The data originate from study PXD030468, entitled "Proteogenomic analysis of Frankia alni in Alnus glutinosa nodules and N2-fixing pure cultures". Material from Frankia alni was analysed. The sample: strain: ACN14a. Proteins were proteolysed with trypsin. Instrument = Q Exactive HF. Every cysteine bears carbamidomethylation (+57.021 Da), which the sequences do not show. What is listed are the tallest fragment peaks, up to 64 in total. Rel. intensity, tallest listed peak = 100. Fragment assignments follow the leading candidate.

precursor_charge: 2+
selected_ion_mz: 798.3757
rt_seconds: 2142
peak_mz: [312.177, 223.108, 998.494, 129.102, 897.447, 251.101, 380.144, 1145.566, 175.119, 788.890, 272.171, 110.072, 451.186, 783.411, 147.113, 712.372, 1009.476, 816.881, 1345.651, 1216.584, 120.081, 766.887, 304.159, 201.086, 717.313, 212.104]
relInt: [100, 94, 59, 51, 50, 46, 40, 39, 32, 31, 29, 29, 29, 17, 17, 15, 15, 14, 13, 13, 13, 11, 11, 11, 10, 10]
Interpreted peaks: 312.177 -> y2 | 223.108 -> a2 | 998.494 -> y9 | 897.447 -> y8 | 251.101 -> b2 | 380.144 -> b3 | 1145.566 -> y10 | 175.119 -> y1 | 110.072 -> immonium H | 451.186 -> b4 | 783.411 -> y7 | 712.372 -> y6 | 1345.651 -> y12 | 120.081 -> immonium F | 201.086 -> int EA
Leading candidate: SYEAFTNATALDHR, probability 99%
Share of listed intensity explained: 73%; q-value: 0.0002; From protein: Nitrogenase-stabilizing/protective protein NifW (nifW, Q0RAW2); Measured neutral mass: 1594.737 Da; Order not fixed by the main ion series: S1-Y2, T9-D12